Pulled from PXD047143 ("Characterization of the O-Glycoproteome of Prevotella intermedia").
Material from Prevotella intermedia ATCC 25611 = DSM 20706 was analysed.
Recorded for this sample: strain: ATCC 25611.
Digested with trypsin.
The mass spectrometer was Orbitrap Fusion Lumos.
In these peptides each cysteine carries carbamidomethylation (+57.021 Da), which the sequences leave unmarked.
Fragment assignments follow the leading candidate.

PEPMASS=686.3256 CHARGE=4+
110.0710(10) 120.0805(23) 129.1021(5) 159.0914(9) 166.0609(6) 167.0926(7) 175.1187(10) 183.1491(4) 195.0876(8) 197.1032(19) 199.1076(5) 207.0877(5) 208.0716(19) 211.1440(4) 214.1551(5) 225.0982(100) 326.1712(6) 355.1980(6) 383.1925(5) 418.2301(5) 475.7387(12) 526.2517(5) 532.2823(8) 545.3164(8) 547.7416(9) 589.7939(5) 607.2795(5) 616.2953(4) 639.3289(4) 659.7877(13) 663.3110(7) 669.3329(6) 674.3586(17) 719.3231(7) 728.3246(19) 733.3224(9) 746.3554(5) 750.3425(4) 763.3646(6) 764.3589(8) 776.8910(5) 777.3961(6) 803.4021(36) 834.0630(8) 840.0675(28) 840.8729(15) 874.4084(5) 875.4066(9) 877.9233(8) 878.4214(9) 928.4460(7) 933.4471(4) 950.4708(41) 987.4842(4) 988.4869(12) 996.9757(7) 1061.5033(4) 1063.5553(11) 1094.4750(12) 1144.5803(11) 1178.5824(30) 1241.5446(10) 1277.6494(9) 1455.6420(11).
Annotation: y1 +R 175.12, y4 +NQK 545.32, y5 +E 674.36, y6 +E 803.40, y7 +F 950.47, y7^2 475.74, y8 +L 1063.56, y8^2 532.28, y9 +D 1178.58, y9^2 589.79, y10 +V 1277.65, y10^2 639.33, y13^2 +GAF 776.89, y15^2 +SN(deam) 877.92, y16^2 +T 928.45, y17^2 +H 996.98, y18^2 +E 1061.50, y22^3 840.07, b2 +SH 225.10, b7 750.34, b13^2 659.79, b14^2 +F 733.32, y7-NH3 933.45, b2-H2O 207.09, a2 197.10, PL-CO internal 183.15, PL internal 211.14, PLD internal 326.17, PLDAE internal 526.25, PLDAEH internal 663.31, immonium H 110.07, immonium F 120.08, y13^2 13C 777.40, y15^2 13C 878.42
Candidate sequences:
1. SHPLDAEHTSN(deam)GAFVDLFEENQKR (95%)
Mods: deamidation on N11; Theoretical neutral mass: 2741.2681 Da; Precursor error: +1.9 ppm; Explained intensity: 66%; Bond coverage: 15 of 23; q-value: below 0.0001; Order not fixed by the main ion series: S1-H2, P3-A6, S10-N11, G12-A13, N21-K23